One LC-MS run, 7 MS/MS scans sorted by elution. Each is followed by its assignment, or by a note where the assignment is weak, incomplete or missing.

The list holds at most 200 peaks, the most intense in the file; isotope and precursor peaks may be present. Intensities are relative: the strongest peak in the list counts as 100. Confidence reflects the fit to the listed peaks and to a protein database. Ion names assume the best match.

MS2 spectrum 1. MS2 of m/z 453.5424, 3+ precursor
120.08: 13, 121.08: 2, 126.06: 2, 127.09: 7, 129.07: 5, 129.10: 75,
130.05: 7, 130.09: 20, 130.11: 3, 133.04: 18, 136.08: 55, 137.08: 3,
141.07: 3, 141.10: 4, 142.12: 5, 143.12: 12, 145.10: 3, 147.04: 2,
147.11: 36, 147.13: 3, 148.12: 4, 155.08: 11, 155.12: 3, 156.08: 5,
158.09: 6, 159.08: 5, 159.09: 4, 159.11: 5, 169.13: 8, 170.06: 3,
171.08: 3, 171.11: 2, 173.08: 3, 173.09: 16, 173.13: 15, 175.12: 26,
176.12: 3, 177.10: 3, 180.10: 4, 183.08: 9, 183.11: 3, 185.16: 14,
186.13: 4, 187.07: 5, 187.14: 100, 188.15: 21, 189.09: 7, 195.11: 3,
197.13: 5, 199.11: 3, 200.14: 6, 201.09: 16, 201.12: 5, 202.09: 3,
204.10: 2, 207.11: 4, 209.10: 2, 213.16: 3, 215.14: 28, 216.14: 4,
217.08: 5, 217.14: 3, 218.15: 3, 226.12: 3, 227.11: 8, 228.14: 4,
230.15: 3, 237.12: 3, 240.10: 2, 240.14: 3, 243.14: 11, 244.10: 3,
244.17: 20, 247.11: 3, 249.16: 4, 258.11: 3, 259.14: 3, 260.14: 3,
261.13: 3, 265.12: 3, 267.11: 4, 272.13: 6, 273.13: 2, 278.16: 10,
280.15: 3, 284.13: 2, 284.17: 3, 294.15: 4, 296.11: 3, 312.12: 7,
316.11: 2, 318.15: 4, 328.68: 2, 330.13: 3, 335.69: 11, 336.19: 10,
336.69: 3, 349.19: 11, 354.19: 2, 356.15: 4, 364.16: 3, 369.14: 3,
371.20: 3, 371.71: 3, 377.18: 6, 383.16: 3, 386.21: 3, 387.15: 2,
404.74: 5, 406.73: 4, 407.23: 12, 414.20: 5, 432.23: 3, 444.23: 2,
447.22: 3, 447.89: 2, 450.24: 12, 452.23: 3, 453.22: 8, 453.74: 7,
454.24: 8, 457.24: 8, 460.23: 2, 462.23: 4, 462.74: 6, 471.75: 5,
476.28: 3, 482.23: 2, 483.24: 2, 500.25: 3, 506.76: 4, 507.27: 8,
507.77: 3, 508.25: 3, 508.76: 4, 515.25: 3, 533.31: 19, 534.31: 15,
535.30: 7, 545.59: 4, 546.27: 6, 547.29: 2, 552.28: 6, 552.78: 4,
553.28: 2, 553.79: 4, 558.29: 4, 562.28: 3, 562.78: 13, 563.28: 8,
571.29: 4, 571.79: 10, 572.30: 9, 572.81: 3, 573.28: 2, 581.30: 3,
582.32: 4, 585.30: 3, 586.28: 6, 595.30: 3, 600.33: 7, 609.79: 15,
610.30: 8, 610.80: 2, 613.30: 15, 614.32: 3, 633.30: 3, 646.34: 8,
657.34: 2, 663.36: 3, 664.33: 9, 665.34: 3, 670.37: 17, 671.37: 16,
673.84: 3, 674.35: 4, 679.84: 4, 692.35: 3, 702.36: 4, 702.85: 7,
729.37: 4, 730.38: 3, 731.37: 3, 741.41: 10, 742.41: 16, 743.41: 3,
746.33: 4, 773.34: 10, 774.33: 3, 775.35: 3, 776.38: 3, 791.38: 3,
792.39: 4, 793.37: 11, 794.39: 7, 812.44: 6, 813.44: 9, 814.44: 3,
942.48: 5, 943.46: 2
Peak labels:
* 127.09 = b3-H2O++
* 129.10 = y1-H2O
* 130.09 = y1-NH3
* 130.11 = y1-H2O iso1
* 133.04 = imm. C(cam)
* 136.08 = imm. Y
* 137.08 = imm. Y iso1
* 147.11 = y1
* 148.12 = y1 iso1
* 183.11 = b2-NH3
* 200.14 = b2
* 260.14 = y2-H2O
* 261.13 = y2-NH3
* 278.16 = y2
* 349.19 = y3
* 386.21 = b4
* 432.23 = y4-H2O
* 450.24 = y4
* 457.24 = b5
* 558.29 = a6
* 586.28 = b6
* 595.30 = y5-H2O
* 613.30 = y5
* 773.34 = y6
* 774.33 = y6 iso1
Likeliest peptide: AKADAEC(cam)YTAMK (prob. 99%)
Precursor mass error: +3.5 ppm
Backbone bonds with an ion: 9 of 11
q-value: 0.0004
Organism: Homo sapiens

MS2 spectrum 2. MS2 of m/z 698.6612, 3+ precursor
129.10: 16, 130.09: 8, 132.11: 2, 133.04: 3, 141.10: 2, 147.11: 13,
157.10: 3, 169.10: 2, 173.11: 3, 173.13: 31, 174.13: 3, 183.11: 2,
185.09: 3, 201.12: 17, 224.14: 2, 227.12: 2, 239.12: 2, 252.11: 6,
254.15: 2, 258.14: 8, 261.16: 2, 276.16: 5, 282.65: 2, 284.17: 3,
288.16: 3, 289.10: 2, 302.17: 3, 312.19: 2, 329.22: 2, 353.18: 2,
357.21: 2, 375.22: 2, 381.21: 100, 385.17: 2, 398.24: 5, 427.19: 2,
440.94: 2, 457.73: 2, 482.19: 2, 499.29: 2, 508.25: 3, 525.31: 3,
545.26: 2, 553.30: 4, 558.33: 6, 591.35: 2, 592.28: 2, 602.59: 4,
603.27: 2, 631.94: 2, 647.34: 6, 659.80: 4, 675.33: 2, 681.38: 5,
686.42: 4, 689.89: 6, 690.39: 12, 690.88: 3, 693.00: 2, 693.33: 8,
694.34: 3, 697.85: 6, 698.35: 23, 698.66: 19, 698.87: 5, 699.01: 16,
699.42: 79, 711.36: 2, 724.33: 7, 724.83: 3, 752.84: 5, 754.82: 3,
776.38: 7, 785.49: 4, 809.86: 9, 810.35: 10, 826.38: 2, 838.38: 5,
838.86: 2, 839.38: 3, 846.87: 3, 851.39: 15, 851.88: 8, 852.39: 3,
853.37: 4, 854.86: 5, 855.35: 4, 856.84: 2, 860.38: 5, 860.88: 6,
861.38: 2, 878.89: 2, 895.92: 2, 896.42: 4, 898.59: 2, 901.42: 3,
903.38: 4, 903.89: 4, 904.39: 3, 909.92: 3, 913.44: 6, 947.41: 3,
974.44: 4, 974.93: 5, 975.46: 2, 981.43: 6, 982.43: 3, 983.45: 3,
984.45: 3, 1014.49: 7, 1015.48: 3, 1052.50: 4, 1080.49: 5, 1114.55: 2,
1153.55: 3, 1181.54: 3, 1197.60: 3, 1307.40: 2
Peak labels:
* 129.10 = y1-H2O
* 130.09 = y1-NH3
* 133.04 = imm. C(cam)
* 147.11 = y1
* 227.12 = b2-NH3
* 258.14 = y2-H2O
* 276.16 = y2
* 357.21 = y3-H2O
* 375.22 = y3
* 427.19 = b7++
* 592.28 = b5
* 647.34 = y6
* 659.80 = b11++
* 675.33 = b6-H2O
* 693.00 = precursor-NH3+++
* 693.33 = b6
* 698.66 = precursor+++
* 724.33 = b12++
* 724.83 = b12++ iso1
* 752.84 = b13++
* 776.38 = y7
* 809.86 = b14++
* 810.35 = b14++ iso1
* 851.39 = b15-H2O++
* 851.88 = b15-H2O++ iso1
* 852.39 = b15-H2O++ iso2
* 853.37 = b7
* 860.38 = b15++
* 860.88 = b15++ iso1
* 861.38 = b15++ iso2
* 896.42 = y8-NH3
* 909.92 = b16++
* 913.44 = y8
* 974.44 = b17++
* 974.93 = b17++ iso1
* 981.43 = b8
* 982.43 = b8 iso1
* 1014.49 = y9
* 1015.48 = y9 iso1
* 1052.50 = a9
* 1080.49 = b9
* 1153.55 = a10
* 1181.54 = b10
Likeliest peptide: SRNSFTC(cam)QVTHEGNTVEK (prob. 99%)
Precursor mass error: +1.0 ppm
Backbone bonds with an ion: 13 of 17
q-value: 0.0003

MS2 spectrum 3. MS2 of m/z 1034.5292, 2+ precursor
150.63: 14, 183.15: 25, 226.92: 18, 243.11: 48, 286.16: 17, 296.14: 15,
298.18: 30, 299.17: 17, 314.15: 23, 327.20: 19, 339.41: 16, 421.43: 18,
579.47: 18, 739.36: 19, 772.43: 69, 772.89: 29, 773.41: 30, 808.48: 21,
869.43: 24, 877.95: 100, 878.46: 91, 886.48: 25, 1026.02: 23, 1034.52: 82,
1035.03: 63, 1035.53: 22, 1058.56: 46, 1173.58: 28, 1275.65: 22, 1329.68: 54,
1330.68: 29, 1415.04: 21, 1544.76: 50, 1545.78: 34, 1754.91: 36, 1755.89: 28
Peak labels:
* 243.11 = b3
* 296.14 = b4-H2O
* 298.18 = internal-PIS
* 314.15 = b4
* 772.43 = y7
* 772.89 = y15++
* 869.43 = y17-NH3++
* 877.95 = y17++
* 878.46 = y17++ iso1
* 886.48 = y8
* 1026.02 = precursor-NH3++
* 1034.52 = precursor++
* 1035.03 = precursor++ iso1
* 1035.53 = precursor++ iso2
* 1058.56 = y10
* 1173.58 = y11
* 1329.68 = y13
* 1330.68 = y13 iso1
* 1544.76 = y15
* 1545.78 = y15 iso1
* 1754.91 = y17
Likeliest peptide: ANGAPISQGVDTANPTKQGNK (prob. 90%)
Precursor mass error: +4.5 ppm
Backbone bonds with an ion: 8 of 20
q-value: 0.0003

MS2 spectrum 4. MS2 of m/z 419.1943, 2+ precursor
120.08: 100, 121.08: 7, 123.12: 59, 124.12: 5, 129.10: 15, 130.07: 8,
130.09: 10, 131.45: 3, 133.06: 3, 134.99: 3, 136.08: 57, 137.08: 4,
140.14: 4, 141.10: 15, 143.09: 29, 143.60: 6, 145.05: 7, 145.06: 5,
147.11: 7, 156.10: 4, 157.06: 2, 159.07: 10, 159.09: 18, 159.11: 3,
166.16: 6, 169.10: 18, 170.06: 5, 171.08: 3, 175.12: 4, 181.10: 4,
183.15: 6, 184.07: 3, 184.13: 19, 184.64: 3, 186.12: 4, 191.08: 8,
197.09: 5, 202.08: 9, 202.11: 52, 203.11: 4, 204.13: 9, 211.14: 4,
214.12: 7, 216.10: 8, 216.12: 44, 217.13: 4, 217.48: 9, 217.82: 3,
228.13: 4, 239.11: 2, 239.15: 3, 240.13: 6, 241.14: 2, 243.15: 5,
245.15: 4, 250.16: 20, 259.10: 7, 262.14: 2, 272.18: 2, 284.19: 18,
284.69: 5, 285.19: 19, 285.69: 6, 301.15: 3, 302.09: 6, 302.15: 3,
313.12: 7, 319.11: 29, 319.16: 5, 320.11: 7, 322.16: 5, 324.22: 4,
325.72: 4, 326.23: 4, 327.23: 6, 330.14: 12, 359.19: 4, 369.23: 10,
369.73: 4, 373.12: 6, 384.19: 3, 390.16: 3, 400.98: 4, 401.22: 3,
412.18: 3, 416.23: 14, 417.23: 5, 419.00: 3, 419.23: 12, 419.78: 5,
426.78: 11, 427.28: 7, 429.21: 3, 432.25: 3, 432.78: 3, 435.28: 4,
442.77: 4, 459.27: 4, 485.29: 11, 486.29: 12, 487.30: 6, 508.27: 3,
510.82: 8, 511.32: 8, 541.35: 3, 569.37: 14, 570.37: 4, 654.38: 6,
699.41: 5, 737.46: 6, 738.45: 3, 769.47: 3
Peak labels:
* 129.10 = y1-H2O
* 130.09 = y1-NH3
* 147.11 = y1
* 169.10 = b2-NH3
* 186.12 = b2
* 204.13 = y2
* 243.15 = b3
* 301.15 = y3-H2O
* 319.16 = y3
Likeliest peptide: KGGM(ox)EDGK (prob. 90%)
Precursor mass error: +5.0 ppm
Backbone bonds with an ion: 5 of 7
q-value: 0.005
Organism: Homo sapiens

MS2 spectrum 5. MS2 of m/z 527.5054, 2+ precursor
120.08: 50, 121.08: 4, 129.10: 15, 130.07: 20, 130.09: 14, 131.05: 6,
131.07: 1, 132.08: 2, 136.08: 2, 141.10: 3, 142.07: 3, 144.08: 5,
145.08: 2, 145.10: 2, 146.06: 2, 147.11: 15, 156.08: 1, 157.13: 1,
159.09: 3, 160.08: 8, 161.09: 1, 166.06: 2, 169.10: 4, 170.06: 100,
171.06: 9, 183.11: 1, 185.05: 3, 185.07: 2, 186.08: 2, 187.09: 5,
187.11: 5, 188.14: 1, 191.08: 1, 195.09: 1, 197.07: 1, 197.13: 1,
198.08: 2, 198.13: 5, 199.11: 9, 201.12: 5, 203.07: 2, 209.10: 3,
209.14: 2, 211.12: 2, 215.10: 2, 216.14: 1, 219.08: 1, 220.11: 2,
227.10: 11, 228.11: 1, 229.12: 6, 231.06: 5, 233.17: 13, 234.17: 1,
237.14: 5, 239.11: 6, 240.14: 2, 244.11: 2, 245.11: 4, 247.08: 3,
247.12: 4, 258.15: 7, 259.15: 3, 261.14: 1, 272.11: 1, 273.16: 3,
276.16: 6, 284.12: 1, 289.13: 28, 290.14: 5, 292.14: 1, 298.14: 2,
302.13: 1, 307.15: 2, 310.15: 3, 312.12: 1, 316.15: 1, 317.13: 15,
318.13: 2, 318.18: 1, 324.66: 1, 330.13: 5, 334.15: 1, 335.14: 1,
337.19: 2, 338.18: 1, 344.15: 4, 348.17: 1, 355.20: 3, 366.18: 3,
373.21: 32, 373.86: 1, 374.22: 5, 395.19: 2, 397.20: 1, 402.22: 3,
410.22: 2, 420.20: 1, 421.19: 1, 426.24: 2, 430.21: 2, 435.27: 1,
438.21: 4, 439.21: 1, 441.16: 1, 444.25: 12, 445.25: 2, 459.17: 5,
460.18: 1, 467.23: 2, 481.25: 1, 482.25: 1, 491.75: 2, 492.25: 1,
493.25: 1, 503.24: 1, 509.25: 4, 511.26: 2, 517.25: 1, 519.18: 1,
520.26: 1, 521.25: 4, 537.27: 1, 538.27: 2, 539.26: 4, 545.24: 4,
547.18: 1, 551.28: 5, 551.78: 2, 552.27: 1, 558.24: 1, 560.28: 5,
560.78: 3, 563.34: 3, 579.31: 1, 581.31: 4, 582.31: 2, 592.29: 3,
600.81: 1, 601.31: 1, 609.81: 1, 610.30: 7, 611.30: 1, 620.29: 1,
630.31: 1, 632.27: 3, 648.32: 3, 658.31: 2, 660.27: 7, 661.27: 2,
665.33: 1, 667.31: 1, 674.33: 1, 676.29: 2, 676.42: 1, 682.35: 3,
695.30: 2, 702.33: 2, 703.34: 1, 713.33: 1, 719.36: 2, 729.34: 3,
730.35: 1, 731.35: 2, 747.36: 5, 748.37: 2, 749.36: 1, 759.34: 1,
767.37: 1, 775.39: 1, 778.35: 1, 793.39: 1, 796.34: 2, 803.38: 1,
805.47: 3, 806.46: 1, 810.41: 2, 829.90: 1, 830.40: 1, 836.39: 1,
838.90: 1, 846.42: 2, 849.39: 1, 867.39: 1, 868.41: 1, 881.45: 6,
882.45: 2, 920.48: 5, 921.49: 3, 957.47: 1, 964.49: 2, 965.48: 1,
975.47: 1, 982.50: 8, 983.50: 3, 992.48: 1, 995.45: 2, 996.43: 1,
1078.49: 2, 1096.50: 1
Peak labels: none made
Likeliest peptide: unassigned

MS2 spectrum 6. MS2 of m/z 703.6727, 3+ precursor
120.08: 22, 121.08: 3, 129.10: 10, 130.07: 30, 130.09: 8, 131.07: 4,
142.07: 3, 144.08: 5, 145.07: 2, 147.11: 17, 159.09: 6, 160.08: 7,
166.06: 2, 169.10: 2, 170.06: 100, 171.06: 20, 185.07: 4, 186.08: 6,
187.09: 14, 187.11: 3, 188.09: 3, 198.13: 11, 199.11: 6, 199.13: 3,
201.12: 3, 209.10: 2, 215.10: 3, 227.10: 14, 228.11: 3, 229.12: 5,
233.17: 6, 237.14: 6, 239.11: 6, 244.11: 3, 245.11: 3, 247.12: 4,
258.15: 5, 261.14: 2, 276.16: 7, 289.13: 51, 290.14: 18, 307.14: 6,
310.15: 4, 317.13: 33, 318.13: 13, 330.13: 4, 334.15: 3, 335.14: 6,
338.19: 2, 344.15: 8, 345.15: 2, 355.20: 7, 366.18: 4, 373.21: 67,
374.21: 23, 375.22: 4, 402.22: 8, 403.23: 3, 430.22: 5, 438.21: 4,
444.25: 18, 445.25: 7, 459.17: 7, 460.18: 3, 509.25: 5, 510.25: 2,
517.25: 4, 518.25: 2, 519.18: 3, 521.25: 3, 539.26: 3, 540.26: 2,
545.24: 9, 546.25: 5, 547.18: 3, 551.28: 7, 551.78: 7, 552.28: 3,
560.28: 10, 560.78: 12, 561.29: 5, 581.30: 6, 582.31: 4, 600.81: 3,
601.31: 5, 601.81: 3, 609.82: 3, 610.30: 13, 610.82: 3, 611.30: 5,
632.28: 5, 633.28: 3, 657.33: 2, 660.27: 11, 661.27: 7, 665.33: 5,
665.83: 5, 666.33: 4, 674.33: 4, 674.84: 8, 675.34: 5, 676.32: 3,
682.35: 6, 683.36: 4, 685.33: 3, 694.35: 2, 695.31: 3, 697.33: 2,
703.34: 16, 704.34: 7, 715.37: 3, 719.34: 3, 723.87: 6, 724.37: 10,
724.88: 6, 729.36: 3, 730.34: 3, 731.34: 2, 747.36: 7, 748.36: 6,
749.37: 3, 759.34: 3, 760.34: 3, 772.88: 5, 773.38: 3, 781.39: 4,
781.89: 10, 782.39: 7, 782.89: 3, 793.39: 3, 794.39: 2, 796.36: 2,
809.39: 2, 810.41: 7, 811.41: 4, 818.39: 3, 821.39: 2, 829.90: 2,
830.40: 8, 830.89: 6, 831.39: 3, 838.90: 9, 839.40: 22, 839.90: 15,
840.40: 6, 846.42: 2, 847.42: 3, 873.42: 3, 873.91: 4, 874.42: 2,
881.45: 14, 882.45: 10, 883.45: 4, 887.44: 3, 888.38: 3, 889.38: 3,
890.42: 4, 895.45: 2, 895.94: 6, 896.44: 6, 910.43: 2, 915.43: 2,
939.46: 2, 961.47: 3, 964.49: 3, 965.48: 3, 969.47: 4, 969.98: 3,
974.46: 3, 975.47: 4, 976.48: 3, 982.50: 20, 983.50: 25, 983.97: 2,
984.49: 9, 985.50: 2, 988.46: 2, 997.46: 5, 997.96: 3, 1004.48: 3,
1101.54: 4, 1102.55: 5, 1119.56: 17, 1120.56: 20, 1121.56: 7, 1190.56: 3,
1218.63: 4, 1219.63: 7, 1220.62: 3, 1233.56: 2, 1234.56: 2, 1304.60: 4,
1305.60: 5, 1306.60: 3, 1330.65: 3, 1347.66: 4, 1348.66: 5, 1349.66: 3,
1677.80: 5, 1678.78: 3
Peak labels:
* 129.10 = y1-H2O
* 130.07 = y2-NH3++
* 130.09 = y1-NH3
* 147.11 = y1
* 258.15 = y2-H2O
* 276.16 = y2
* 438.21 = y8-H2O++
* 545.24 = b6-H2O
* 546.25 = b6-H2O iso1
* 610.30 = y12++
* 674.33 = y6-NH3
* 830.40 = y16-H2O++
* 830.89 = y16-H2O++ iso1
* 831.39 = y16-H2O++ iso2
* 839.40 = y16++
* 839.90 = y16++ iso1
* 840.40 = y16++ iso2
* 887.44 = y17-NH3++
* 890.42 = b9
* 895.94 = y17++
* 896.44 = y17++ iso1
* 939.46 = y18++
* 961.47 = b10
* 974.46 = y19-NH3++
* 1101.54 = b12-H2O
* 1102.55 = b12-H2O iso1
* 1119.56 = b12
* 1120.56 = b12 iso1
* 1121.56 = b12 iso2
* 1677.80 = b18
Likeliest peptide: SGSSIMVEVATGPSDSATREK (prob. 90%)
Precursor mass error: -4.4 ppm
Backbone bonds with an ion: 9 of 20
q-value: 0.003
Organism: Homo sapiens

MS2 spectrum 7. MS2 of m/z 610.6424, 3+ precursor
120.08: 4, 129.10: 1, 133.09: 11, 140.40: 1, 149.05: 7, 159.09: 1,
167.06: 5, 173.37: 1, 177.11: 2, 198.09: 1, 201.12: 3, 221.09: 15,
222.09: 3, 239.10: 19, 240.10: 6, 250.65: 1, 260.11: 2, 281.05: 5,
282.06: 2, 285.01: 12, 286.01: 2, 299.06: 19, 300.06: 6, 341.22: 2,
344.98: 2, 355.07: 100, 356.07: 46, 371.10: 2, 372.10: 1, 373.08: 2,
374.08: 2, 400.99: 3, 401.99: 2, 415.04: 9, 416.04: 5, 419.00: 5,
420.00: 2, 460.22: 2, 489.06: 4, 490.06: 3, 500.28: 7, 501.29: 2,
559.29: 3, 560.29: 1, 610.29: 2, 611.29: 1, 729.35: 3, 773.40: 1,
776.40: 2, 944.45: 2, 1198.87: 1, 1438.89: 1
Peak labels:
* 201.12 = b2
* 250.65 = y4++
* 460.22 = b4
* 500.28 = y4
* 501.29 = y4 iso1
* 559.29 = b5
* 560.29 = b5 iso1
* 729.35 = y6
* 773.40 = b7
* 944.45 = y8
Likeliest peptide: VTC(cam)VVVDISQNDPEVR (prob. 90%)
Precursor mass error: +3.5 ppm
Backbone bonds with an ion: 7 of 15
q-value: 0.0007

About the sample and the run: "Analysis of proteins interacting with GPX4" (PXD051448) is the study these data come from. The sample was obtained from Homo sapiens. The study identifies proteins that interact with GPX4. A375 and 293T cells were infected with lentivirus encoding Flag-GPX4 or empty vector, and Flag-tagged complexes were enriched with anti-Flag magnetic beads and analysed by LC-MS/MS, with the empty vector as pull-down control in each cell line. Experimental condition: strain: HEK293T; material: cell lysate; genotype: empty vector; extract: anti-Flag immunoprecipitation. Protease for the digest: trypsin. Note that the data were acquired on LTQ Orbitrap with HCD fragmentation.